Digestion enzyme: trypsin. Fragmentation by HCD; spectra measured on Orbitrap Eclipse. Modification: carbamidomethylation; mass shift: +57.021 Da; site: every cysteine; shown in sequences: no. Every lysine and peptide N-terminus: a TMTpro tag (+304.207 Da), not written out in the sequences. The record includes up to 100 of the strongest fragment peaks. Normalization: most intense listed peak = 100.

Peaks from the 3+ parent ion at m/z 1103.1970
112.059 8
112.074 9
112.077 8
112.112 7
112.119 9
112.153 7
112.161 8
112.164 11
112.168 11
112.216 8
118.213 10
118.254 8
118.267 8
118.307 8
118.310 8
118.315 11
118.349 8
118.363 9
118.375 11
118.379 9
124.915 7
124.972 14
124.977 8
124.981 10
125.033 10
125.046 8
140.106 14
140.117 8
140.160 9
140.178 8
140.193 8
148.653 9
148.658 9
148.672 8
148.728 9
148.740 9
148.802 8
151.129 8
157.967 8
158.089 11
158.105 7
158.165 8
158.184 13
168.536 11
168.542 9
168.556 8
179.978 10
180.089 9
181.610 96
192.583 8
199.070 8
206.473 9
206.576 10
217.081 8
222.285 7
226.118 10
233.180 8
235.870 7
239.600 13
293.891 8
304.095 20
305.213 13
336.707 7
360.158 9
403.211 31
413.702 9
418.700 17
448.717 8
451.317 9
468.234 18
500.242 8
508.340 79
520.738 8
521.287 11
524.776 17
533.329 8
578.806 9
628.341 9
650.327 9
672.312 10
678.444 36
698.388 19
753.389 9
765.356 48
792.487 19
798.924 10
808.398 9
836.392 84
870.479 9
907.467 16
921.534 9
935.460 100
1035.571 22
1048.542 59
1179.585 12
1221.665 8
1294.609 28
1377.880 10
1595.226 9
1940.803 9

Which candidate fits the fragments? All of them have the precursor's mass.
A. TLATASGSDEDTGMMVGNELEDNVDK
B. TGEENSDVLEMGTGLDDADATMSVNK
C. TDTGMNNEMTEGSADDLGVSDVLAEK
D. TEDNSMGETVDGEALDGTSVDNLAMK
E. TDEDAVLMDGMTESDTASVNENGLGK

Chosen: E (TDEDAVLMDGMTESDTASVNENGLGK). Match counts for b and y ions: 1 for A, 1 for B, 2 for C, 2 for D and 15 for E.

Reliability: secure, 99%
Peak identities:
int. MDG	304.10
tag ion	305.21
int. LMD	360.16
y1	451.32
y2	508.34
b2	521.29
b3	650.33
y4	678.44
b4	765.36
y5	792.49
a5	808.40
b5	836.39
a6	907.47
y6	921.53
b6	935.46
y7	1035.57
b7	1048.54
b8	1179.59
y9	1221.67
b9	1294.61